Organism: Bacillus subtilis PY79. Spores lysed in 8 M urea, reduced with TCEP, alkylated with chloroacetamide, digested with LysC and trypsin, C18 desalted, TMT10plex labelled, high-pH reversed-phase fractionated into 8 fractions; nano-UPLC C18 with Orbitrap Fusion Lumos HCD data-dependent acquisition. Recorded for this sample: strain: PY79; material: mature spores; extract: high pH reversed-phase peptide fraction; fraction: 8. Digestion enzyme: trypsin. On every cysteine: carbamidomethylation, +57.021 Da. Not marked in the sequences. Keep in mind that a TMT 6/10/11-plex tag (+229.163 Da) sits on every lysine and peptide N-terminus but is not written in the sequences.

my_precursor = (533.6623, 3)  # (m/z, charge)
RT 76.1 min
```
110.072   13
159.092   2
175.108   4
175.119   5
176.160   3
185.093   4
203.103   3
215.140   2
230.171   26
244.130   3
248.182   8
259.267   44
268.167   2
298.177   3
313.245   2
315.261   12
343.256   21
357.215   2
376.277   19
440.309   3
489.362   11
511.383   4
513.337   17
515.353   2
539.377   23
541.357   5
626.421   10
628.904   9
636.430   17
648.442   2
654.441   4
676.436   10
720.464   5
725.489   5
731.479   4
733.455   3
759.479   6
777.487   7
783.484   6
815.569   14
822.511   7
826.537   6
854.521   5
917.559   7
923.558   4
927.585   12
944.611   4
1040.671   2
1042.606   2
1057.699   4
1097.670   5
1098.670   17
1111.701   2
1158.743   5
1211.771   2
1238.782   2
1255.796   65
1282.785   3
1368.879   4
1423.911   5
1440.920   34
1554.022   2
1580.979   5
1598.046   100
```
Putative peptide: IPVHTWFIK (prob. 0.90)
Formula: C74[13C]8H125N15[15N]2O15
Theoretical neutral mass: 1597.9750 Da
Error: -6.2 ppm
Bonds covered: 8 of 8
Protein match: Probable metallo-hydrolase YybB (yybB, P37502)
Residues: 23-31
Protein's organism: Bacillus subtilis
Neutral mass: 1597.965 Da
Residues the ladder does not order: none
Peak identities: 230.17: whole tag | 539.38: b3 | 343.26: b1 | 376.28: y1 | 636.43: y3 | 110.07: immonium H | 315.26: a1 | 489.36: y2 | 676.44: b4 | 822.51: y4 | 777.49: b5 | 759.48: b5-H2O | 511.38: a3 | 923.56: y5 | 440.31: b2 | 1042.61: y6-H2O | 648.44: a4 | 159.09: immonium W
Apparently also in the isolation window: IPTLEAVLKR, 3+, precursor 533.35. Ions: 175.12: y1 | 541.36: b3 | 654.44: b4 | 783.48: b5 | 815.57: y5 | 854.52: b6 | 944.61: y6 | 1057.70: y7 | 1158.74: y8 | 1255.80: y9